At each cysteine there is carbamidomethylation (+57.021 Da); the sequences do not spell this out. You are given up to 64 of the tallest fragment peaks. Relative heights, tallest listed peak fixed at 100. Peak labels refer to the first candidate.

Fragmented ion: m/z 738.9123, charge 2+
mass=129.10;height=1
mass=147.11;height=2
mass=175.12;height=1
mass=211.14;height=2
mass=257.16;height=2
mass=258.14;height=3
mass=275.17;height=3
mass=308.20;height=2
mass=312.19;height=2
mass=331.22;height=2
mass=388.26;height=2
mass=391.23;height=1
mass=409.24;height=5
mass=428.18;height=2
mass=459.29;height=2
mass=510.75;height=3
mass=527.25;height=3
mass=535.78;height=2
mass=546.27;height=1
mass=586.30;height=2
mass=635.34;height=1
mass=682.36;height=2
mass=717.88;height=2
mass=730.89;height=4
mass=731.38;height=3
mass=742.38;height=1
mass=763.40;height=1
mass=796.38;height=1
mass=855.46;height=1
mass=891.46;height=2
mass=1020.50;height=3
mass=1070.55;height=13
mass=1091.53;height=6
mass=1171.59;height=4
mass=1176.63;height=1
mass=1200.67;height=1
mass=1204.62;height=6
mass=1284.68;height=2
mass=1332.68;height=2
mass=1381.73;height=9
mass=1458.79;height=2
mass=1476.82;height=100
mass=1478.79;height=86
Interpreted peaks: p+ (1476.82); b11-H2O+ (1284.68); y2+ (331.22); y7-NH3+ (855.46); y1+ (175.12); y6-NH3+ (742.38); y10+ (1200.67)
Best hit: YLQSLLAEVERR (fairly high)
Modified residues: none
Monoisotopic mass: 1475.8096 Da
Precursor error: +0.3 ppm
Matched intensity: 37%
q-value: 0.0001
Protein match: Luc7-like protein 3 (Luc7l3, Q5SUF2)
Taxon: Mus musculus
Precursor neutral mass: 1475.810 Da
Stretches of unproven order: Y1-L2, Q3-E10

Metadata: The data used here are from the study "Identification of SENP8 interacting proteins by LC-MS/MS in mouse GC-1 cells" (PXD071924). This sample is of Mus musculus origin. Proteins were digested with trypsin. Instrument of acquisition: Orbitrap Fusion Lumos. These are deconvoluted peaks, so an ion of higher charge, the precursor included, can appear at its 1+ m/z.